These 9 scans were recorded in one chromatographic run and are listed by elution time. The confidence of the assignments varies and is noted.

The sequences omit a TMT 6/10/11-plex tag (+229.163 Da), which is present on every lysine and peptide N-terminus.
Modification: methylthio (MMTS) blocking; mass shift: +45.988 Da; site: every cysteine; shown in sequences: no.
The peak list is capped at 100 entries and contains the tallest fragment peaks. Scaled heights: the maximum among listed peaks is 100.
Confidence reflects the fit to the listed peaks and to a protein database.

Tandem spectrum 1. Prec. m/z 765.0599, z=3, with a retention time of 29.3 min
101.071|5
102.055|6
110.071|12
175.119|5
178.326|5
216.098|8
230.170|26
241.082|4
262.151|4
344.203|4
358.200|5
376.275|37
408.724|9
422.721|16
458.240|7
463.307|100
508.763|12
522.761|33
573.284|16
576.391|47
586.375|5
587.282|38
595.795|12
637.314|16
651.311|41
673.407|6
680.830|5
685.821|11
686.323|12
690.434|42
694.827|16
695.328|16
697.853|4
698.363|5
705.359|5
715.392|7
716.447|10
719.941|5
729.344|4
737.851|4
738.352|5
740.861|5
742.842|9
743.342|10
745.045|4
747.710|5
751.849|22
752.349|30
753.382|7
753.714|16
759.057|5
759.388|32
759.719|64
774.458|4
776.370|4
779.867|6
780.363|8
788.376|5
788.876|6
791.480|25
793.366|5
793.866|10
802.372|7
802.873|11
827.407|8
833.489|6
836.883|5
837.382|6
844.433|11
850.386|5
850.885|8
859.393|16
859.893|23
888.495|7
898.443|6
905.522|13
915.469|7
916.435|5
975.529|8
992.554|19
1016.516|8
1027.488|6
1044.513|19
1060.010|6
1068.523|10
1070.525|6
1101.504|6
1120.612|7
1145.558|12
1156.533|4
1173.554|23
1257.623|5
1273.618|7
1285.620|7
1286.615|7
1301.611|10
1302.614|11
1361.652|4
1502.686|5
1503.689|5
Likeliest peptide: RQ(+0.98)AEEAEEQSNTNLSK - 98%
Modified residues: deamidation on Q2 | Precursor error: -0.9 ppm | Matched intensity: 77%
Interpreted peaks: 101.071 (imm(Q)), 102.055 (imm(E)), 216.098 (int(QS)), 230.170 (whole tag), 358.200 (b4^2), 376.275 (y1), 422.721 (b5^2), 458.240 (b6^2), 463.307 (y2), 522.761 (b7^2), 576.391 (y3), 587.282 (b8^2), 651.311 (b9^2), 673.407 (y4-NH3), 685.821 (b10-H2O^2), 686.323 (b10-H2O^2+i), 690.434 (y4), 694.827 (b10^2), 695.328 (b10^2+i), 698.363 (b4-NH3), 715.392 (b4), 742.842 (b11-H2O^2), 743.342 (b11-H2O^2+i), 751.849 (b11^2), 752.349 (b11^2+i), 759.057 (precursor-H2O^3), 759.388 (precursor-NH3^3), 759.719 (precursor-NH3^3+i), 774.458 (y5-NH3), 791.480 (y5), 793.366 (b12-H2O^2), 793.866 (b12-H2O^2+i), 802.372 (b12^2), 802.873 (b12^2+i), 827.407 (b5-NH3), 844.433 (b5), 850.386 (b13-H2O^2), 850.885 (b13-NH3^2), 859.393 (b13^2), 859.893 (b13^2+i), 888.495 (y6-NH3), 898.443 (b6-NH3), 905.522 (y6), 915.469 (b6), 975.529 (y7-NH3), 992.554 (y7), 1016.516 (a7), 1027.488 (b7-NH3), 1044.513 (b7), 1120.612 (y8), 1145.558 (a8), 1156.533 (b8-NH3), 1173.554 (b8), 1273.618 (a9), 1301.611 (b9), 1302.614 (b9+i), 1502.686 (b11), 1503.689 (b11+i)

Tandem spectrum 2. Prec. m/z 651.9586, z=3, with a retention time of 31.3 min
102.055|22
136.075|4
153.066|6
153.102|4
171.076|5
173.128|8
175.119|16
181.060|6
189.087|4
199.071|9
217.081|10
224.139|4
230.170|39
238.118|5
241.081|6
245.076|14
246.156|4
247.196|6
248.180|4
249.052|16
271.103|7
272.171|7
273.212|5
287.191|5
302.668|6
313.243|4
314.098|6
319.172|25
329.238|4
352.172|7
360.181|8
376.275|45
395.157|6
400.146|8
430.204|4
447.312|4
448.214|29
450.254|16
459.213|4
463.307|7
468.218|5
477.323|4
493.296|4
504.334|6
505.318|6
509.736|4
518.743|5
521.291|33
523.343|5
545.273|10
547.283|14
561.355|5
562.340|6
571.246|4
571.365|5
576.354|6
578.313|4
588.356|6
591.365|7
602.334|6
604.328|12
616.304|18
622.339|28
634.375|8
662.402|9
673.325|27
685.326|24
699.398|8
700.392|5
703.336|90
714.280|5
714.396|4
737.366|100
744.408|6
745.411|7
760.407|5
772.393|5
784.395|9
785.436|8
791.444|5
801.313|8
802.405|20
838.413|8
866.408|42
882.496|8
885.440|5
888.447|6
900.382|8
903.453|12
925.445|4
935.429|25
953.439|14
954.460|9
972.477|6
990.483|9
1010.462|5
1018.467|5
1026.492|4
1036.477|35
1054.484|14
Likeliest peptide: GYATDESTVS(+79.97)SVQ(+0.98)GSR - 90%
Modified residues: phosphorylation on S10 and deamidation on Q13 | Precursor error: -1.4 ppm | Matched intensity: 61%
Interpreted peaks: 102.055 (imm(E)), 136.075 (imm(Y)), 171.076 (int(ST-H2O)), 175.119 (y1), 189.087 (int(ST)), 199.071 (int(TD-H2O)), 217.081 (int(TD)), 230.170 (whole tag), 245.076 (int(DE)), 287.191 (b1), 319.172 (y3), 352.172 (y7-H3PO4^2), 430.204 (y4-H2O), 448.214 (y4), 450.254 (b2), 493.296 (a3), 521.291 (b3), 547.283 (y5), 604.328 (b4-H2O), 616.304 (y6-H2O), 622.339 (b4), 703.336 (y7-H3PO4), 737.366 (b5), 801.313 (y7), 802.405 (y8-H3PO4), 838.413 (a6), 866.408 (b6), 900.382 (y8), 903.453 (y9-H3PO4), 925.445 (a7), 935.429 (b7-H2O), 953.439 (b7), 990.483 (y10-H3PO4), 1026.492 (a8), 1036.477 (b8-H2O), 1054.484 (b8)

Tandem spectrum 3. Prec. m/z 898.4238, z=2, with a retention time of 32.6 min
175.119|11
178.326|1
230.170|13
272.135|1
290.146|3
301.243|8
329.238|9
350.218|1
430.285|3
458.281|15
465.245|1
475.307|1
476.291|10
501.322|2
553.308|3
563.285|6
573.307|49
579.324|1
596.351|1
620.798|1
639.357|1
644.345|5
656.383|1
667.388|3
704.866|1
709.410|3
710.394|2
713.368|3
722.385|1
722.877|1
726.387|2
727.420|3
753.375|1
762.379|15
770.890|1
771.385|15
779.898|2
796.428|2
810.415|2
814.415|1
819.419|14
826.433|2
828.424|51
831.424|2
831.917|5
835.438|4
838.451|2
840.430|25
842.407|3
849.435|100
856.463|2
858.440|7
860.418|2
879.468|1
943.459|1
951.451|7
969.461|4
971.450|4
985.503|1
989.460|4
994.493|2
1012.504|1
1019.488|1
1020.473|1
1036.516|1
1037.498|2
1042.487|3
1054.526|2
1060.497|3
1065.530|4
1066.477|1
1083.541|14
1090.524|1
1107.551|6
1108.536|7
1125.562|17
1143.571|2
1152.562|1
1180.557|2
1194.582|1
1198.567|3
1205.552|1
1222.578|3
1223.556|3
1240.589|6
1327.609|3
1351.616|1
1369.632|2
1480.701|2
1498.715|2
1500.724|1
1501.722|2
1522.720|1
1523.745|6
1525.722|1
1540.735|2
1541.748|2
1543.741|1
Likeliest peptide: VEDAS(+79.97)EEAPLRDR - 99%
Modified residues: phosphorylation on S5 | Precursor error: -1.2 ppm | Matched intensity: 54%
Interpreted peaks: 175.119 (y1), 230.170 (whole tag), 272.135 (y2-H2O), 290.146 (y2), 301.243 (a1), 329.238 (b1), 430.285 (a2), 458.281 (b2), 563.285 (y10-H3PO4^2), 573.307 (b3), 620.798 (y11-H3PO4^2), 639.357 (y5-NH3), 644.345 (b4), 656.383 (y5), 704.866 (b11-H3PO4^2), 709.410 (y6-H2O), 710.394 (y6-NH3), 713.368 (b5-H3PO4), 727.420 (y6), 762.379 (b12-H3PO4^2), 838.451 (y7-H2O), 842.407 (b6-H3PO4), 849.435 (precursor-H3PO4^2), 856.463 (y7), 971.450 (b7-H3PO4), 985.503 (y8), 1042.487 (b8-H3PO4), 1054.526 (y9-H3PO4), 1125.562 (y10-H3PO4), 1240.589 (y11-H3PO4), 1369.632 (y12-H3PO4), 1523.745 (b12-H3PO4)

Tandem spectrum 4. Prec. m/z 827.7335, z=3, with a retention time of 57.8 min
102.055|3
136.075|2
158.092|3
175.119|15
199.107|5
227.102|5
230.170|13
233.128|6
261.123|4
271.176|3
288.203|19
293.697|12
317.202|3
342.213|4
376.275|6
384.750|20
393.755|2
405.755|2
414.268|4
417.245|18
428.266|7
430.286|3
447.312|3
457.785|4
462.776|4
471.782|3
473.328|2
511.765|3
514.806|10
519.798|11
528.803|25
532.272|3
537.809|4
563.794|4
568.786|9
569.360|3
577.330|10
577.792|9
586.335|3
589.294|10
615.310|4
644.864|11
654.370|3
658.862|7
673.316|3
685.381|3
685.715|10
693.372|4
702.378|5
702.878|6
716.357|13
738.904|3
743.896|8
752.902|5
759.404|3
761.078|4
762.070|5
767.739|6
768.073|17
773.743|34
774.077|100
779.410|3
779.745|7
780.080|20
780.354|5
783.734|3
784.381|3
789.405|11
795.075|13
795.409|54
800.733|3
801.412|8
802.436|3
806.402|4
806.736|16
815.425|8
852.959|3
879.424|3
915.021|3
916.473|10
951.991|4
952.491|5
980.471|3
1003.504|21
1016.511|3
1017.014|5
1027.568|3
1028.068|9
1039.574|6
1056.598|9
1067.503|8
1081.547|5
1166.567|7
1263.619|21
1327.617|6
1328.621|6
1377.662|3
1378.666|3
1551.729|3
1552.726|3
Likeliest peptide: SIRIS(+79.97)SSNPYSTVTM(+15.99)DELR - 65%; or SIRISS(+79.97)SNPYSTVTM(+15.99)DELR - 30%
Interpreted peaks (best match): 102.055 (imm(E)), 136.075 (imm(Y)), 158.092 (y1-NH3), 175.119 (y1), 230.170 (whole tag), 271.176 (y2-NH3), 288.203 (y2), 293.697 (b3^2), 317.202 (b1), 384.750 (b5-H3PO4^2), 417.245 (y3), 428.266 (b6-H3PO4^2), 430.286 (b2), 471.782 (b7-H3PO4^2), 511.765 (b7-H2O^2), 528.803 (b8-H3PO4^2), 532.272 (y4), 568.786 (b8-H2O^2), 569.360 (b3-NH3), 577.330 (b9-H3PO4^2), 577.792 (b8^2), 615.310 (y5-CH4SO), 658.862 (b10-H3PO4^2), 702.378 (b11-H3PO4^2), 702.878 (b11-H3PO4^2+i), 716.357 (y6-CH4SO), 752.902 (b12-H3PO4^2), 780.354 (y6), 795.075 (precursor-H3PO4^3), 802.436 (b13-H3PO4^2), 806.402 (precursor-CH4SO^3), 815.425 (y7-CH4SO), 852.959 (b14-H3PO4^2), 879.424 (y7), 916.473 (y8-CH4SO), 980.471 (y8), 1003.504 (y9-CH4SO), 1056.598 (b8-H3PO4), 1067.503 (y9), 1166.567 (y10-CH4SO), 1263.619 (y11-CH4SO), 1327.617 (y11), 1328.621 (y11+i), 1377.662 (y12-CH4SO), 1378.666 (y12-CH4SO+i), 1551.729 (y14-CH4SO), 1552.726 (y14-CH4SO+i)

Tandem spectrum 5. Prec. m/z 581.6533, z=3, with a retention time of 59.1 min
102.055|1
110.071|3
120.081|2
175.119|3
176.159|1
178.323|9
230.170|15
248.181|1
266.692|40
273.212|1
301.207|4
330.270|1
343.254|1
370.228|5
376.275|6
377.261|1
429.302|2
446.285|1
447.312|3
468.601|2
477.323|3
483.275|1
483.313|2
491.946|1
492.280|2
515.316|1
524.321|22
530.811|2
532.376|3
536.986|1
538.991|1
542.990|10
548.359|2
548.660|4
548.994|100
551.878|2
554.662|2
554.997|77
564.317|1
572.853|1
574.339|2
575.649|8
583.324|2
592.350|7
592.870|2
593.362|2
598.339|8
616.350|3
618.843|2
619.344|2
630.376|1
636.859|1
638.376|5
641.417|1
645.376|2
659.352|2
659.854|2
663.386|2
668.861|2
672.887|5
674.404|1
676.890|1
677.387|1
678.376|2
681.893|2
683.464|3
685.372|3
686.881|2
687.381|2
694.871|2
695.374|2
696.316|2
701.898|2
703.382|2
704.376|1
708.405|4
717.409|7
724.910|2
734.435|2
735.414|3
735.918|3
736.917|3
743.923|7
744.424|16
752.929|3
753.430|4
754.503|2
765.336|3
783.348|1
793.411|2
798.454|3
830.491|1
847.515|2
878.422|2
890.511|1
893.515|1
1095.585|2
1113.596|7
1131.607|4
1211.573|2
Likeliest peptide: ASIN(+0.98)S(+79.97)LLSDKR - 75%
Interpreted peaks: 175.119 (y1), 230.170 (whole tag), 266.692 (y2^2), 273.212 (a1), 301.207 (b1), 370.228 (b2-H2O), 483.313 (b3-H2O), 515.316 (y7-H3PO4^2), 532.376 (y2), 548.994 (precursor-H3PO4^3), 575.649 (precursor-H2O^3), 598.339 (b4-H2O), 616.350 (b4), 630.376 (y3-NH3), 672.887 (y10-H3PO4^2), 685.372 (b5-H3PO4), 717.409 (y4-NH3), 734.435 (y4), 765.336 (b5-H2O), 783.348 (b5), 798.454 (b6-H3PO4), 830.491 (y5-NH3), 847.515 (y5), 878.422 (b6-H2O), 1113.596 (b9-H3PO4), 1211.573 (b9)

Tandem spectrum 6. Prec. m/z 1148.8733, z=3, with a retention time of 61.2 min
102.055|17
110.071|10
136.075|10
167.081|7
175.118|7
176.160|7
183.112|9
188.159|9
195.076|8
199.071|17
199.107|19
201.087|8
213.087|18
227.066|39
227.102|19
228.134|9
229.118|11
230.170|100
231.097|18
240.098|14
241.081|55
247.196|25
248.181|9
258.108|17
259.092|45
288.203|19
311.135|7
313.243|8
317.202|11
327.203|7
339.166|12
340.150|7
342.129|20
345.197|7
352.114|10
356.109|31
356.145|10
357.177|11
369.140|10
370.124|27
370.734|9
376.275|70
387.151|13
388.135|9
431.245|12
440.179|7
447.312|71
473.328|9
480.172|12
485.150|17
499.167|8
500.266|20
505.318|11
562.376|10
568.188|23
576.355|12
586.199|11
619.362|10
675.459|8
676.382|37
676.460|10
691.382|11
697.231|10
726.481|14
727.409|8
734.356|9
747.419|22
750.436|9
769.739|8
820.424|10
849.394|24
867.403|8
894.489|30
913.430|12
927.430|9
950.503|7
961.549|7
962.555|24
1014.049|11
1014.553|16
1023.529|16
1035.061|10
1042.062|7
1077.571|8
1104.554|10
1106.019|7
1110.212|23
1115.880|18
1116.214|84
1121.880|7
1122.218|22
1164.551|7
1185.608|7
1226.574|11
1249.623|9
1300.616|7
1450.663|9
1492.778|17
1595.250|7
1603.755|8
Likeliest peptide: SNSFSDEREFSAPST(+79.97)PTGTLEFAGGDAK selected as M+1 - 40%; or SNS(+79.97)FSDEREFSAPSTPTGTLEFAGGDAK selected as M+1 - 15%; or SNSFSDEREFSAPS(+79.97)TPTGTLEFAGGDAK selected as M+1 - 15%; or SNSFSDEREFS(+79.97)APSTPTGTLEFAGGDAK selected as M+1 - 10%
Interpreted peaks (best match): 102.055 (imm(E)), 230.170 (whole tag), 317.202 (b1), 357.177 (int(PTGT)), 376.275 (y1), 431.245 (b2), 447.312 (y2), 500.266 (b3-H2O), 619.362 (y4), 676.382 (y5), 747.419 (y6), 849.394 (b6-H2O), 867.403 (b6), 894.489 (y7), 927.430 (b15-H3PO4^2), 1023.529 (y8), 1115.880 (precursor-H3PO4^3), 1116.214 (precursor-H3PO4^3+i), 1226.574 (b21-H3PO4^2), 1492.778 (y13)

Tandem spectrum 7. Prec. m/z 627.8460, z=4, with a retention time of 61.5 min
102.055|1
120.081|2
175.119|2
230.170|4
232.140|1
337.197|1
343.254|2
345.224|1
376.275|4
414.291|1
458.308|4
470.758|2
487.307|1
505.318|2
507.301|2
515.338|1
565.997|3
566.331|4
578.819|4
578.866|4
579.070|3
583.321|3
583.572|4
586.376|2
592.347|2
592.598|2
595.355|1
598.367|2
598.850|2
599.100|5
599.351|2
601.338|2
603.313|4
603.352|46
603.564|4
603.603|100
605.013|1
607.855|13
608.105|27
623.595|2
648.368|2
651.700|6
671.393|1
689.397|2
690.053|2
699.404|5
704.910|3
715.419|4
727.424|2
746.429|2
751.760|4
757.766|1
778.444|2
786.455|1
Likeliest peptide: LATAEAARPQGLFT(+79.97)RGTLLGR - 50%; or LATAEAARPQGLFTRGT(+79.97)LLGR - 45%
Interpreted peaks (best match): 102.055 (imm(E)), 120.081 (imm(F)), 175.119 (y1), 230.170 (whole tag), 232.140 (y2), 343.254 (b1), 345.224 (y3), 414.291 (b2), 458.308 (y4), 507.301 (b8^2), 515.338 (b3), 586.376 (b4), 598.367 (y6-H2O), 599.351 (y6-NH3), 603.352 (precursor-H3PO4^4), 603.603 (precursor-H3PO4^4+i), 623.595 (precursor-NH3^4), 648.368 (b11^2), 699.404 (y13-H3PO4^2), 704.910 (b12^2), 715.419 (b5), 778.444 (b13^2), 786.455 (b6)

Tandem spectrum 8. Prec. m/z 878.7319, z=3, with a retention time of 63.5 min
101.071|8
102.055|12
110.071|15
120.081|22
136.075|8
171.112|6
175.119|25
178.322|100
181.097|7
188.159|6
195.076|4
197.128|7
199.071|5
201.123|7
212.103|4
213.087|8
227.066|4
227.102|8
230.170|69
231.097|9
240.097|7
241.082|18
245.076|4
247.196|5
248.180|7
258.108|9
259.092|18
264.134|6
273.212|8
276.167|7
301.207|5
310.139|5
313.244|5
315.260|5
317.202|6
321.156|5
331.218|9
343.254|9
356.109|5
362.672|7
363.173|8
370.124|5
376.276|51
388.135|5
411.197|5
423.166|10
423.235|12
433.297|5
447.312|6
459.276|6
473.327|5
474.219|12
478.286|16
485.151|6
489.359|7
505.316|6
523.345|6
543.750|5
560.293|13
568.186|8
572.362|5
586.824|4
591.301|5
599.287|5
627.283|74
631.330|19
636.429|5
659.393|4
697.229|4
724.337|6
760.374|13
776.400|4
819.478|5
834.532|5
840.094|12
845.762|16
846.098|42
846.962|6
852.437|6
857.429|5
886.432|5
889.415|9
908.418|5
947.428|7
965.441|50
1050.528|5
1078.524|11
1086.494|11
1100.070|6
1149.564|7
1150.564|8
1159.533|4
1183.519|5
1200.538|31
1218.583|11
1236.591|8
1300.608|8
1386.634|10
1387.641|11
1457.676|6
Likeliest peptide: TFCPPSGLASVNS(+79.97)QEEAHFTR selected as M+1 - 99%
Modified residues: phosphorylation on S13 | Matched intensity: 45%
Interpreted peaks: 101.071 (imm(Q)), 102.055 (imm(E)), 110.071 (imm(H)), 120.081 (imm(F)), 175.119 (y1), 230.170 (whole tag), 276.167 (y2), 331.218 (b1), 423.235 (y3), 478.286 (b2), 543.750 (y9-H3PO4^2), 560.293 (y4), 599.287 (a3), 627.283 (b3), 631.330 (y5), 724.337 (b4), 760.374 (y6), 889.415 (y7), 908.418 (b6), 947.428 (b7-H2O), 965.441 (b7), 1050.528 (a8), 1078.524 (b8), 1086.494 (y9-H3PO4), 1149.564 (b9), 1150.564 (b9+i), 1200.538 (y10-H3PO4), 1218.583 (b10-H2O), 1236.591 (b10), 1386.634 (y12-H3PO4), 1387.641 (y12-H3PO4+i), 1457.676 (y13-H3PO4)

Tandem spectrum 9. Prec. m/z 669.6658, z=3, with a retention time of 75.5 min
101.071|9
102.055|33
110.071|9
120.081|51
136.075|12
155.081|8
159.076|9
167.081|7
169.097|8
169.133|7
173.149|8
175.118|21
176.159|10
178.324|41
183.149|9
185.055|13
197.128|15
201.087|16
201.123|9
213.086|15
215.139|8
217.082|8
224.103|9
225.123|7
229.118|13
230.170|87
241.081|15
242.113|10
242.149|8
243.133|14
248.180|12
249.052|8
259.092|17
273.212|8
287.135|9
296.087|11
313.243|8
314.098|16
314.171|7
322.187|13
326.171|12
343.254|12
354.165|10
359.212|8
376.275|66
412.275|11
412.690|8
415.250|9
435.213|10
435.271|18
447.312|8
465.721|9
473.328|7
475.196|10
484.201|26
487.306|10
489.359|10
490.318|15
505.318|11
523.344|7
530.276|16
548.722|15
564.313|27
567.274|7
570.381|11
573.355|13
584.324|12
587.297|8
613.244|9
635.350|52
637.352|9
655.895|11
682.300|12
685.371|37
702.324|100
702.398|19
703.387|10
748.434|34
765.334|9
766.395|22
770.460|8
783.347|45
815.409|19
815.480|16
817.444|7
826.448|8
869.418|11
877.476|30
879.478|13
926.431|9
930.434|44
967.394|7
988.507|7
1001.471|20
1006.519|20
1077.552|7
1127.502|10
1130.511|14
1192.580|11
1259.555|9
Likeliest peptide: NADGDIDAEELAEIFR - 75%
Interpreted peaks: 102.055 (imm(E)), 120.081 (imm(F)), 175.118 (y1), 230.170 (whole tag), 314.171 (int(ELA)), 322.187 (y2), 415.250 (b2), 435.271 (y3), 530.276 (b3), 564.313 (y4), 587.297 (b4), 635.350 (y5), 702.324 (b5), 748.434 (y6), 815.409 (b6), 877.476 (y7), 930.434 (b7), 988.507 (y8-H2O), 1001.471 (b8), 1006.519 (y8), 1077.552 (y9), 1130.511 (b9), 1192.580 (y10), 1259.555 (b10)

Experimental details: Taxonomy: Mus musculus. Sample details: strain: C57BL/6J; material: quadriceps muscle; extract: TiO2 phosphopeptide enrichment (acetyl-lysine flow-through); sex: female; mixed groups: young, aged, aged + Corylin, pooled reference. Cleaved with trypsin. Spectra were acquired on Orbitrap Fusion Lumos.